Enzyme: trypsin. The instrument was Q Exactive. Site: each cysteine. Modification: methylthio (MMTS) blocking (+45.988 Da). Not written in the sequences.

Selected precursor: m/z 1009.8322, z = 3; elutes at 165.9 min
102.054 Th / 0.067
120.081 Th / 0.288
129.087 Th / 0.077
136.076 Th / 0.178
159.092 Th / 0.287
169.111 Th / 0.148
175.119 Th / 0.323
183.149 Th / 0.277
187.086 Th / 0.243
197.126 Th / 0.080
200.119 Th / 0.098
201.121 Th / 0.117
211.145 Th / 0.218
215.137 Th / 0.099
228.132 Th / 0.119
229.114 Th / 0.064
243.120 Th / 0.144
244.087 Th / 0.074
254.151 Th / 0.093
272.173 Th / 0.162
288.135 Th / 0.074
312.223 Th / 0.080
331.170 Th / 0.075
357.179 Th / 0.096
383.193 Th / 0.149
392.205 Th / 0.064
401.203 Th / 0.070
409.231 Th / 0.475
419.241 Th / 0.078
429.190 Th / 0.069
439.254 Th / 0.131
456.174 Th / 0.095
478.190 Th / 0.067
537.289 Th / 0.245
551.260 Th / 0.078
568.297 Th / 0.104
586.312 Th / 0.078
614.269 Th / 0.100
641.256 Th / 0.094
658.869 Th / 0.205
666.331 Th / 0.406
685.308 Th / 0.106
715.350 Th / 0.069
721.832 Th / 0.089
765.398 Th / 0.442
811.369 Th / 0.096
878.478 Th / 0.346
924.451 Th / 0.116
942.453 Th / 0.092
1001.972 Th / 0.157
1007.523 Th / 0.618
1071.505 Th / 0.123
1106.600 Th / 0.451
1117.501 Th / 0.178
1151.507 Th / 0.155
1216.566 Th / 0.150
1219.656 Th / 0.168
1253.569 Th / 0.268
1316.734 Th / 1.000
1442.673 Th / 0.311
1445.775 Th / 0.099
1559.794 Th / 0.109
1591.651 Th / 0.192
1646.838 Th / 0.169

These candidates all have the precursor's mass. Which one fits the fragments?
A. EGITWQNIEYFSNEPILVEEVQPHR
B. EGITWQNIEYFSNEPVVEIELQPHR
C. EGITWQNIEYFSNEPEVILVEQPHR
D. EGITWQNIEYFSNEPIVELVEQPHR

Candidate D: EGITWQNIEYFSNEPIVELVEQPHR.

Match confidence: confident, 99%
Peak identities: 1316.734 (y(11)), 1007.523 (y(8)), 409.231 (y(3)), 1106.600 (y(9)), 765.398 (y(6)), 666.331 (y(5)), 878.478 (y(7)), 175.119 (y(1)), 120.081 (imm F), 159.092 (imm W), 183.149 (internal PI-CO), 537.289 (y(4)), 211.145 (internal PI), 658.869 (y(11)^2), 136.076 (imm Y), 1646.838 (y(14)), 1219.656 (y(10)), 1216.566 (b(10)-H2O), 383.193 (b(4)-H2O), 439.254 (internal EPIV), 1071.505 (b(9)), 228.132 (internal NI), 924.451 (b(8)-H2O), 1559.794 (y(13)), 1445.775 (y(12)), 215.137 (internal IT), 811.369 (b(7)-H2O), 357.179 (internal NIE), 942.453 (b(8)), 288.135 (internal TW), 401.203 (b(4)), 715.350 (b(6)), 429.190 (internal WQN), 102.054 (a(1)), 478.190 (internal FSNE), 392.205 (y(3)-NH3)